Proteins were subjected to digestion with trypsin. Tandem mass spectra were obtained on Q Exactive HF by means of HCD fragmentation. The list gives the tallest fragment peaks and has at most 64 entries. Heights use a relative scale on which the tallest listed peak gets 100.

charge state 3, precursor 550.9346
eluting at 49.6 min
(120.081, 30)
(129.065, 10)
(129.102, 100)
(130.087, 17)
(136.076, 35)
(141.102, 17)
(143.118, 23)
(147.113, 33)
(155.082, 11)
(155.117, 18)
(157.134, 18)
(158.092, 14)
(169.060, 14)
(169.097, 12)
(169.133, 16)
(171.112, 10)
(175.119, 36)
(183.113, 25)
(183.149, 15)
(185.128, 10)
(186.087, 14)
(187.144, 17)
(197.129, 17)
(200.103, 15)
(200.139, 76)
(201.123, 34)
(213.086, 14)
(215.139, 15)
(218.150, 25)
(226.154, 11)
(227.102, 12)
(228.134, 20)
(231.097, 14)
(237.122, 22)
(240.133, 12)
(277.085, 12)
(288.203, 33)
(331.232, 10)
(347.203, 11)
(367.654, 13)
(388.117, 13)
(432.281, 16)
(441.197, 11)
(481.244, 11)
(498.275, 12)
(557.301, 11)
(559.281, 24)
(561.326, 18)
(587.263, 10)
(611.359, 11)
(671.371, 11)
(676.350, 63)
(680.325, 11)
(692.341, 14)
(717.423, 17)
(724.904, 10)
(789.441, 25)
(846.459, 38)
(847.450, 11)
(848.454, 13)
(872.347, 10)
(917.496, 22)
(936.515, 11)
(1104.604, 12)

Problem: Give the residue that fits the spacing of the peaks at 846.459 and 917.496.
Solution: The spacing comes out at 71.037. That corresponds to alanine (A), residue mass 71.037.

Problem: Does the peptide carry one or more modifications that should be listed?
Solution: Yes, the following: oxidation on M6.

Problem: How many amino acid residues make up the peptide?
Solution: A total of 15 residues.

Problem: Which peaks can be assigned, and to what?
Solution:
m/z 129.10: y1-H2O
m/z 130.09: y1-NH3
m/z 147.11: y1
m/z 200.14: a2
m/z 201.12: y2-NH3
m/z 218.15: y2
m/z 228.13: b2
m/z 331.23: y3
m/z 432.28: y4
m/z 441.20: b4-NH3
m/z 561.33: y5
m/z 587.26: b5
m/z 676.35: y6
m/z 789.44: y7
m/z 846.46: y8
m/z 917.50: y9

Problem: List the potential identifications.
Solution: NLTEEM(ox)AGLDETIAK - 99%

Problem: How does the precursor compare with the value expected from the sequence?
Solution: Theory gives m/z 550.9345; the error is then +0.1 ppm.